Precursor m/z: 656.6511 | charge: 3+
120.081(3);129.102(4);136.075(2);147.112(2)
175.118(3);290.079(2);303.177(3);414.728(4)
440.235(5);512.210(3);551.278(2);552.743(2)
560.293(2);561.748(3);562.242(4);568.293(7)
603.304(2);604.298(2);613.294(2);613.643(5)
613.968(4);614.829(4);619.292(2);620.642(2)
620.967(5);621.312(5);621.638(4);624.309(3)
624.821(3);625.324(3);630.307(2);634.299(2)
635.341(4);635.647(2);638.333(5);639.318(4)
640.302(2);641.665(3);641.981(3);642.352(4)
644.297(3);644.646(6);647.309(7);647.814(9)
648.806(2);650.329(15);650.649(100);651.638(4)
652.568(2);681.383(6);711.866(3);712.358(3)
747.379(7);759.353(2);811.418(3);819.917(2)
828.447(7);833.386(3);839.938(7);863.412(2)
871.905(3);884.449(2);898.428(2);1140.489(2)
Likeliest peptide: EC[+57.0215]GKAFSSSSVFLQHQR 0.99
Modifications: carbamidomethylation on C2
Chemical formula: C84H130N26O27S
Cleavages seen: 11 of 16
Precursor neutral mass: 1966.931 Da
Stretches of unproven order: E1-C2, S7-V11
Assigned peaks:
120.081(3) imm F;129.102(4) unknown;136.075(2) unknown;147.112(2) unknown
175.118(3) y(1);290.079(2) b(2);303.177(3) y(2);414.728(4) y(6)^2
440.235(5) y(3);512.210(3) b(10)-H2O^2;551.278(2) unknown;552.743(2) unknown
560.293(2) y(15)^3;561.748(3) b(11)-H2O^2;562.242(4) b(11)-NH3^2;568.293(7) y(4)
603.304(2) unknown;604.298(2) unknown;613.294(2) unknown;613.643(5) unknown
613.968(4) unknown;614.829(4) unknown;619.292(2) unknown;620.642(2) unknown
620.967(5) unknown;621.312(5) unknown;621.638(4) unknown;624.309(3) unknown
624.821(3) unknown;625.324(3) unknown;630.307(2) unknown;634.299(2) unknown
635.341(4) unknown;635.647(2) unknown;638.333(5) y(11)^2;639.318(4) unknown
640.302(2) unknown;641.665(3) unknown;641.981(3) unknown;642.352(4) unknown
644.297(3) unknown;644.646(6) unknown;647.309(7) unknown;647.814(9) unknown
648.806(2) unknown;650.329(15) unknown;650.649(100) precursor-H2O^3;651.638(4) unknown
652.568(2) unknown;681.383(6) y(5);711.866(3) y(12)^2;712.358(3) unknown
747.379(7) y(13)^2;759.353(2) unknown;811.418(3) y(14)^2;819.917(2) unknown
828.447(7) y(6);833.386(3) b(15)^2;839.938(7) y(15)^2;863.412(2) unknown
871.905(3) unknown;884.449(2) unknown;898.428(2) unknown;1140.489(2) b(11)

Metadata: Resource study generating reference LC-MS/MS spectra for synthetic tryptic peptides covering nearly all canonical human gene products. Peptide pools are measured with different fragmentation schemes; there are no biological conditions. Experimental condition: run type: standard. Which fragmentation method? HCD. Source: synthetic peptides.